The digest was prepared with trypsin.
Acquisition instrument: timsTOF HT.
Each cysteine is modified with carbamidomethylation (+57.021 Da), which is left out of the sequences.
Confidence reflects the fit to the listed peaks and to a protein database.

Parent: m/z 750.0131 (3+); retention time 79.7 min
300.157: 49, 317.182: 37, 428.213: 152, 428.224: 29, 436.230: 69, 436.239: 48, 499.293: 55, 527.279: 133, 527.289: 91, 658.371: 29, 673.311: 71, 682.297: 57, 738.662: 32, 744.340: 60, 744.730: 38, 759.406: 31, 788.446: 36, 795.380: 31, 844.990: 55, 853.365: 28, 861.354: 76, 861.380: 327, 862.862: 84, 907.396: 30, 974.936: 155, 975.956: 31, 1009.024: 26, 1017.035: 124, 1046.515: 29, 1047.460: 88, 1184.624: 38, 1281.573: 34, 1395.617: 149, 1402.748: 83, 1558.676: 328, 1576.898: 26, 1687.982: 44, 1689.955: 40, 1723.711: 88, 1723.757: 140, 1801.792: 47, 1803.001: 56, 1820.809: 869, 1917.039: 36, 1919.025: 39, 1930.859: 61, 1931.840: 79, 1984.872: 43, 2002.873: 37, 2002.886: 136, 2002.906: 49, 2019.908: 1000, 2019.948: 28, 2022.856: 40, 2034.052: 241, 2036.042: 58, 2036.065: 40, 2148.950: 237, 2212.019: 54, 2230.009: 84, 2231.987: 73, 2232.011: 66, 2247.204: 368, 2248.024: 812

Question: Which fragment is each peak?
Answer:
y3 +NFR	436.230
y5 +MD	682.297
y6 +I	795.380
y8 +DH	1047.460
y10 +YA	1281.573
y11 +N	1395.617
y12 +Y	1558.676
y13++ +Y	861.380
y14 +V	1820.809
y15++ +Q	974.936
y16 +A	2019.908
y17 +E	2148.950
b3 +VEA	300.157
b4 +Q	428.213
b5 +V	527.279
y15-H2O	1930.859
y15-NH3	1931.840
y16-NH3	2002.873
b6-NH3	673.311
prec-NH3+++	744.340
prec	2248.024

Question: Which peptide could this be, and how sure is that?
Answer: VEAQVYYNYADHIMDNFR [0.99]

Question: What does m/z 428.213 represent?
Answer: The peak at m/z 428.213 comes from b4, that is, the first 4 residues (VEAQ), charge 1+.

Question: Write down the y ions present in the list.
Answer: y3, y5, y6, y8, y10, y11, y12, y13, y14, y15, y16 and y17.